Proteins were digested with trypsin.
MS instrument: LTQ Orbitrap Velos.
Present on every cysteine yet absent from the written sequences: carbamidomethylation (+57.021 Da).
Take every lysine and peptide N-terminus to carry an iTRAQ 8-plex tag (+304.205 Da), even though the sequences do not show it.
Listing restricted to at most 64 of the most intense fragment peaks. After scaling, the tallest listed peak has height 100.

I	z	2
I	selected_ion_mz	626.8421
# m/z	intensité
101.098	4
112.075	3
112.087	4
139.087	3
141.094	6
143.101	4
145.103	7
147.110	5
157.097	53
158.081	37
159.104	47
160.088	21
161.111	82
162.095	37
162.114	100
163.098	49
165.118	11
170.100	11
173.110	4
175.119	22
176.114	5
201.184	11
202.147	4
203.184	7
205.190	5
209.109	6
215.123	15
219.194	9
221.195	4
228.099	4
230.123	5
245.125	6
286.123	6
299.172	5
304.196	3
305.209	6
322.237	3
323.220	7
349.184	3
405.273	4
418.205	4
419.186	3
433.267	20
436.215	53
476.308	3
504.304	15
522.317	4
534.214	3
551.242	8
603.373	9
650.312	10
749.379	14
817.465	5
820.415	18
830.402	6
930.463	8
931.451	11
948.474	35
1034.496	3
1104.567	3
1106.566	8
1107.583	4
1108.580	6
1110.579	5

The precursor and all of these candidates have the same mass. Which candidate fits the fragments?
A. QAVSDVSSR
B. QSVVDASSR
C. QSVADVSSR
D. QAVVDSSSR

Option: D; peptide: QAVVDSSSR. Matches (b and y ions) = 8 for A, 4 for B, 4 for C and 11 for D.

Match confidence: 99%
Peak annotations: Imm-R-NH3 112.087; y1 175.119; y2-NH3 245.125; y3 349.184; a1 405.273; y4-H2O 418.205; y4-NH3 419.186; b1 433.267; y4 436.215; a2 476.308; b2 504.304; y5-NH3 534.214; y5 551.242; b3 603.373; y6 650.312; y7 749.379; b5 817.465; y8 820.415